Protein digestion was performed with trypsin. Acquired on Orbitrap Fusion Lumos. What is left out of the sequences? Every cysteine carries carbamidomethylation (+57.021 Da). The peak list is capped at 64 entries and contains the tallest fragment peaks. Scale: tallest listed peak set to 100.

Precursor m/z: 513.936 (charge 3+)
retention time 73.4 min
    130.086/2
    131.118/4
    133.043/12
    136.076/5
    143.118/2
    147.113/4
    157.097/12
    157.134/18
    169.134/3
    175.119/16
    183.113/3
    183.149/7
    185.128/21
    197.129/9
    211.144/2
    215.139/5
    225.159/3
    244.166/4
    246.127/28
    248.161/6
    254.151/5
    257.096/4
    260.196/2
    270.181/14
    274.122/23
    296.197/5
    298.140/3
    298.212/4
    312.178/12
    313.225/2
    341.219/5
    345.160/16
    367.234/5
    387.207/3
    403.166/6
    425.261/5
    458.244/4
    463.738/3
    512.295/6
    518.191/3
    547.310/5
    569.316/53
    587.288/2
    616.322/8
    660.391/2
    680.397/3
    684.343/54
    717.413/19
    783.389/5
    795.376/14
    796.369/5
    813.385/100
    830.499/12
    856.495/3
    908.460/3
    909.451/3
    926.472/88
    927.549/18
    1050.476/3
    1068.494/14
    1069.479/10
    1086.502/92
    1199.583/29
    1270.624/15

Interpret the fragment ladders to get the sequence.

The precursor ion at m/z 513.936 carries charge 3+, so its neutral mass is 1538.786 Da.

The y ions, taken from the C-terminus, build up from water plus a proton (19.018):
y1 175.119: +156.101 = R
y2 312.178: +137.059 = H
y3 425.261: +113.083 = L/I
y4 512.295: +87.034 = S
y5 569.316: +57.021 = G
y6 684.343: +115.027 = D
y7 813.385: +129.042 = E
y8 926.472: +113.087 = L/I
y9 1086.502: +160.030 = C(+57.02)
y10 1199.583: +113.081 = L/I
y11 1270.624: +71.041 = A
Delta (MH+ - last y): 269.17 = a gap consistent with L/I + R

b ions, from the N-terminus, starting at a proton (1.007):
b 157.097: +156.090 = a gap consistent with R, or G + V
b 270.181: +113.084 = L/I
b 341.219: +71.038 = A

Putting the steps together: [156.090]LALCLEDGSLHR. This is not a full sequence. Leu and Ile weigh the same, so both are written L.

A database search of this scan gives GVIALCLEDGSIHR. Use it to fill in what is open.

156.090 = GV (calculated 156.090)
Whole peptide: calculated 1538.788 Da, measured 1538.786.

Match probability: 99%
Annotated peaks: immonium C(cam) 133.043 | b2 157.097 | internal IA-CO 157.134 | y1 175.119 | internal IA 185.128 | internal LC-CO 246.127 | b3 270.181 | internal LC 274.122 | internal IAL 298.212 | y2 312.178 | a4 313.225 | b4 341.219 | internal ALC 345.160 | internal LCL 387.207 | internal CLE 403.166 | y3 425.261 | internal IALC 458.244 | y8++ 463.738 | y4 512.295 | internal CLED 518.191 | y5 569.316 | y6 684.343 | y7-H2O 795.376 | y7 813.385 | y8-H2O 908.460 | y8-NH3 909.451 | y8 926.472 | y9-H2O 1068.494 | y9-NH3 1069.479 | y9 1086.502 | y10 1199.583 | y11 1270.624